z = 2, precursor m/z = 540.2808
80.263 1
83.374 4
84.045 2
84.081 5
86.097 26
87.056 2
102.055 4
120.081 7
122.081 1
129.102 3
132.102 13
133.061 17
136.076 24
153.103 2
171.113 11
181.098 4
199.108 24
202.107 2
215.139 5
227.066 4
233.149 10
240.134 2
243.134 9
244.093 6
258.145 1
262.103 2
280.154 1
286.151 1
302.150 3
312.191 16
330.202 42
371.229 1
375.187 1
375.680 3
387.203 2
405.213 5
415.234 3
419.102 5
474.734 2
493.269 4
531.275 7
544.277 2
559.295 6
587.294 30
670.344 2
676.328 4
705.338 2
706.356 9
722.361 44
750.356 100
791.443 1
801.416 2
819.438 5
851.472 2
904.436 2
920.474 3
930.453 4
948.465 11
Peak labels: 132.102 y1, 233.149 y2, 330.202 y3, 493.269 y4, 286.151 b2, 587.294 b5, 750.356 b6, 375.680 b6++, 948.465 b8, 474.734 b8++, 215.139 y2-H2O, 312.191 y3-H2O, 930.453 b8-H2O, 559.295 a5, 722.361 a6, 531.275 p-H2O++, 171.113 internal-PT-CO, 181.098 internal-PT-H2O, 199.108 internal-PT, 302.150 internal-GPF, 84.045 Imm-E-H2O, 86.097 Imm-L/I, 102.055 Imm-E, 120.081 Imm-F, 136.076 Imm-Y
Top hit: REGPFYPTL
Estimated probability: 99%
Lower-ranked matches: -
PTMs: none
Chemical formula: C51H74N12O14
Calculated mass: 1078.5447 Da
Mass error: +2.1 ppm
Cleavages seen: 5 of 8
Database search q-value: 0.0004
Protein: Malignant T-cell-amplified sequence 1 (MCTS1, Q9ULC4)
Species: Homo sapiens
Residues whose order the peaks leave open: R1-E2, G3-F5
Probable second peptide in the scan: KEFPGFLEN [z=2] - 133.061 y1, 258.145 b2, 262.103 y2, 375.187 y3, 405.213 b3, 676.328 y6, 706.356 b6, 819.438 b7

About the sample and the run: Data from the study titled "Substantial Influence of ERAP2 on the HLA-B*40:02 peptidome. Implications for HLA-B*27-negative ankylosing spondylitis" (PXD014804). The sample was sourced from Homo sapiens. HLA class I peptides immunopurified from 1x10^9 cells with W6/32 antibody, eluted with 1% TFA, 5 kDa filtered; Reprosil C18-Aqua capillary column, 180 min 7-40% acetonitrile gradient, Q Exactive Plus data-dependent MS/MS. The sample: strain: HMy2.C1R transfected with HLA-B*40:02; material: B lymphoblastoid cells; extract: HLA class I-bound peptides (W6/32 immunoaffinity, acid elution). Protease treatment was omitted before the peptides were measured. How were the ions fragmented? By HCD.